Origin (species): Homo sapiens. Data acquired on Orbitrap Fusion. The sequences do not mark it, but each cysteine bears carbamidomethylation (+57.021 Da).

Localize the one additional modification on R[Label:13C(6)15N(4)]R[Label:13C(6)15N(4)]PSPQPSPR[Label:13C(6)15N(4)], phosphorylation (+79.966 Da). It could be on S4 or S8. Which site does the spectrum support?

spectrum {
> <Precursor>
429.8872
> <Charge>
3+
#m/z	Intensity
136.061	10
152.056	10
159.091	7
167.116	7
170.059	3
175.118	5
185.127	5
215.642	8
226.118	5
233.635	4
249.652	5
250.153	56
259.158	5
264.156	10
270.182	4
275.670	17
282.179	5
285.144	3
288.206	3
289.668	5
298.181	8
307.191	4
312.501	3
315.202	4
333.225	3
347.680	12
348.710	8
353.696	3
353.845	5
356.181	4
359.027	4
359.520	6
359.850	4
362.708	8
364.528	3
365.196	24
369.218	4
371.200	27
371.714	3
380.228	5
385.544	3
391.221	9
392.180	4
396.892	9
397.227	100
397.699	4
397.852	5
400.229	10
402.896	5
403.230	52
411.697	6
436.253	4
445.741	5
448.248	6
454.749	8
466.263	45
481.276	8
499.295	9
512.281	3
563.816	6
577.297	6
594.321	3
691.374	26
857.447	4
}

R[Label:13C(6)15N(4)]R[Label:13C(6)15N(4)]PS[Phospho]PQPSPR[Label:13C(6)15N(4)], with S4 as the site. b6(2+) at 411.697, y4 at 466.263 and y6 at 691.374 can be matched with the modification on S4, but not with it on S8.

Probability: 99%
Peak labels: 167.116 = b2(2+), 185.127 = y1, 215.642 = b3(2+), 226.118 = int. PQ, 233.635 = y4(2+), 250.153 = b4-98(2+), 282.179 = y2, 333.225 = b2, 362.708 = b6-98(2+), 397.227 = p-98(3+), 411.697 = b6(2+), 448.248 = y4-18, 454.749 = b8-98(2+), 466.263 = y4, 499.295 = b4-98, 512.281 = y9-98(2+), 577.297 = y5-17, 594.321 = y5, 691.374 = y6, 857.447 = y8-98